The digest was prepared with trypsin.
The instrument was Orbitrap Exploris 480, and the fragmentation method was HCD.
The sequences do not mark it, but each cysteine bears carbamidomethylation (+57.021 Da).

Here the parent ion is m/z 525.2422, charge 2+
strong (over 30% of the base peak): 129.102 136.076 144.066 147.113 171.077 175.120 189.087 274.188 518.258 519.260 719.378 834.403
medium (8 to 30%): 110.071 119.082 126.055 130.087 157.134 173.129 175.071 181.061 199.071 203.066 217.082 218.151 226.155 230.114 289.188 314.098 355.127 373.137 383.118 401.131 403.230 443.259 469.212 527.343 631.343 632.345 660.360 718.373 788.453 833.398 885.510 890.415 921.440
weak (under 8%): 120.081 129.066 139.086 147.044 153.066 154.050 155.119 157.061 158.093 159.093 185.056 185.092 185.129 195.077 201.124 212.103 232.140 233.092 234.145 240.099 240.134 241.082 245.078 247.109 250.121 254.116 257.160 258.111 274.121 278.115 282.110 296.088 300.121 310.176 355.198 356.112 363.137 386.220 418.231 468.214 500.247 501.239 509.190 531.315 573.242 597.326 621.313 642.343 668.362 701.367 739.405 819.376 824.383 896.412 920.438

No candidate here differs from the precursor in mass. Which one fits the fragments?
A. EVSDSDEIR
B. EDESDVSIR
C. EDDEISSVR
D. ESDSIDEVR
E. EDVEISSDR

The peptide is ESDSIDEVR (D).

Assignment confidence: near certain
Explained peaks: 158.093 [y_1-NH3] | 175.120 [y_1] | 189.087 [a_2] | 199.071 [b_2-H2O] | 217.082 [b_2] | 257.160 [y_2-NH3] | 274.188 [y_2] | 314.098 [b_3-H2O] | 401.131 [b_4-H2O] | 403.230 [y_3] | 500.247 [y_4-H2O] | 518.258 [y_4] | 631.343 [y_5] | 718.373 [y_6] | 833.398 [y_7] | 920.438 [y_8]